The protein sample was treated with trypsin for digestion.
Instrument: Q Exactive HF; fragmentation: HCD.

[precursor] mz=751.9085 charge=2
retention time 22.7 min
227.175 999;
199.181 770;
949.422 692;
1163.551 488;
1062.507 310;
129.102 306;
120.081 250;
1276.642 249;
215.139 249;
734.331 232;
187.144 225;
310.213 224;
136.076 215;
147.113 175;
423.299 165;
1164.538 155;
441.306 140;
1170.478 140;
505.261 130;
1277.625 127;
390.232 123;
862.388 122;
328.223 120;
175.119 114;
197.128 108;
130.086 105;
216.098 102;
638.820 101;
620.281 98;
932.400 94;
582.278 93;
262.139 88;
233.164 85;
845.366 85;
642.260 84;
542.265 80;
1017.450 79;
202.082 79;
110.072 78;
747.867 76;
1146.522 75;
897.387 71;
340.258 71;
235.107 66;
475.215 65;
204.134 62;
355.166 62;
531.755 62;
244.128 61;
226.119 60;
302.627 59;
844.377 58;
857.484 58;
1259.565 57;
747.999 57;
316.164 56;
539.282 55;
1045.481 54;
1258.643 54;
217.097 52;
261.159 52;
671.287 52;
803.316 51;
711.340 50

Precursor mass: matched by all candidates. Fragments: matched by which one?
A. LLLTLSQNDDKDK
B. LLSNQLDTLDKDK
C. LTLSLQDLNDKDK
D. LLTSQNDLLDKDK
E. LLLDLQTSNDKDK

Candidate A. The number of matched b and y ions is 18 for A, 7 for B, 6 for C, 8 for D and 10 for E.

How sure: 0.99
Interpreted peaks:
  129.102 y1-H2O
  130.086 y1-NH3
  147.113 y1
  187.144 int(LT-CO)
  197.128 int(LT-H2O)
  199.181 a2
  215.139 int(LT)
  216.098 int(SQ)
  227.175 b2
  244.128 y2-H2O
  262.139 y2
  310.213 int(LLT-H2O)
  328.223 int(LLT)
  340.258 b3
  390.232 y3
  423.299 b4-H2O
  441.306 b4
  475.215 y8++
  505.261 y4
  531.755 y9++
  582.278 y10++
  620.281 y5
  638.820 y11++
  734.331 y6
  844.377 y7-H2O
  845.366 y7-NH3
  862.388 y7
  932.400 y8-NH3
  949.422 y8
  1045.481 y9-NH3
  1062.507 y9
  1146.522 y10-NH3
  1163.551 y10
  1276.642 y11